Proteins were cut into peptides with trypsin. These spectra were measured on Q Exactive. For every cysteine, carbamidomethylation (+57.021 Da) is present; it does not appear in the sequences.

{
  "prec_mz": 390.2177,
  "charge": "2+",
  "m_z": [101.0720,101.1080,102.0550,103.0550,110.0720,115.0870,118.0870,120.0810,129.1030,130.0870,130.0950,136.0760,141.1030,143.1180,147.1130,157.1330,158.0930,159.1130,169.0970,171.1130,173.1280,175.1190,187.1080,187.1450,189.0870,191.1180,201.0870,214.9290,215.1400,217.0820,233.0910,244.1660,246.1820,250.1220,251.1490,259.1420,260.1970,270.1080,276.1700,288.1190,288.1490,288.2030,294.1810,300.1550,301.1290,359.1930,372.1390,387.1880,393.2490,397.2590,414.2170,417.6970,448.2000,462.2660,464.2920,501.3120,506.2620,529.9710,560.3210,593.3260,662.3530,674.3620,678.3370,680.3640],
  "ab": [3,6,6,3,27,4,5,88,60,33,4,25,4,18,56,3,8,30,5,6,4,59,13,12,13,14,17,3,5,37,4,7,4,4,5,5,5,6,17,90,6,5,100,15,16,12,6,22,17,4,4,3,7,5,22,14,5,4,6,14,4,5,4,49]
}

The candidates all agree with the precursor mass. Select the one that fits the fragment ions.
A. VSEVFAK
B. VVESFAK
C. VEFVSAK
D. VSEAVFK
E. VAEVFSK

Candidate D: VSEAVFK. The matched b and y ions number 5 for A, 2 for B, 2 for C, 8 for D and 4 for E.

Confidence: 99%
Peaks accounted for:
m/z 101.1080: K immonium
m/z 102.0550: E immonium
m/z 120.0810: F immonium
m/z 129.1030: y1-H2O
m/z 130.0870: y1-NH3
m/z 143.1180: AV-CO internal
m/z 147.1130: y1
m/z 159.1130: a2
m/z 169.0970: b2-H2O
m/z 171.1130: AV internal
m/z 187.1080: b2
m/z 189.0870: SE-CO internal
m/z 201.0870: EA internal
m/z 217.0820: SE internal
m/z 270.1080: SEA-H2O internal
m/z 276.1700: y2-H2O
m/z 288.1190: SEA internal
m/z 294.1810: y2
m/z 300.1550: EAV internal
m/z 359.1930: a4
m/z 387.1880: b4
m/z 393.2490: y3
m/z 464.2920: y4
m/z 593.3260: y5
m/z 662.3530: y6-H2O
m/z 680.3640: y6